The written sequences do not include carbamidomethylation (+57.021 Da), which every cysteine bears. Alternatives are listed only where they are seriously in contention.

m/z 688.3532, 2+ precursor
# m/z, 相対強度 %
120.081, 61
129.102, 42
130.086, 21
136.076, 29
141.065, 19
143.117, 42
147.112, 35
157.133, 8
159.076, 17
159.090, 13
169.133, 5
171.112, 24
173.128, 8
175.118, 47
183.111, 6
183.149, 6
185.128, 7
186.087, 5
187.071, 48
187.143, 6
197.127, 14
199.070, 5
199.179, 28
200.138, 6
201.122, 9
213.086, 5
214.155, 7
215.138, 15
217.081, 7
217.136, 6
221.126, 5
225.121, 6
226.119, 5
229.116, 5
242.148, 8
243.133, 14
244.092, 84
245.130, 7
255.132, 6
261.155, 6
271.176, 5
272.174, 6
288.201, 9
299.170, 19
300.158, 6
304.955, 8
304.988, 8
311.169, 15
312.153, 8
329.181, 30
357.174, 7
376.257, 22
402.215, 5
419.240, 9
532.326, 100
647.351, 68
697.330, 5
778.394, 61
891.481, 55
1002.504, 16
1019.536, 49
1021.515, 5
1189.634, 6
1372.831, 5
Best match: GEGLQLMN(+0.98)LMLR (99%)
Precursor error: -5.9 ppm; Bonds covered: 10 of 11; From protein: Beta-catenin-like protein 1 (Ctnnbl1, Q9CWL8); Position in protein: 333-344; Organism: Mus musculus; Precursor neutral mass: 1374.692 Da; Residues whose order the peaks leave open: G1-E2
Peak annotations: y4 (532.326), b3 (244.092), y5 (647.351), y6 (778.394), y7 (891.481), y8 (1019.536), b2 (187.071), y1 (175.118), int(GL-28) (143.117), a4 (329.181), int(GL) (171.112), int(GLQ) (299.170), a2 (159.076), y8-17 (1002.504), y2 (288.201), int(N(+0.98)L-28) (201.122), y3 (419.240), int(LQ) (242.148), int(LM) (245.130), int(LQ-28) (214.155), b4 (357.174), int(LM-28) (217.136), y10 (1189.634), y2-17 (271.176), int(N(+0.98)L) (229.116), y3-17 (402.215)

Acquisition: Taxonomy: Mus musculus. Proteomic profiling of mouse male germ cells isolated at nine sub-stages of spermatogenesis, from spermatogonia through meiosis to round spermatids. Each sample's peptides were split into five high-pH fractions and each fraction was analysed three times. Recorded for this sample: material: male germ cells; fraction: fraction 3. Enzymatic digestion was performed using trypsin. Tandem mass spectra were obtained on Q Exactive HF by means of HCD fragmentation.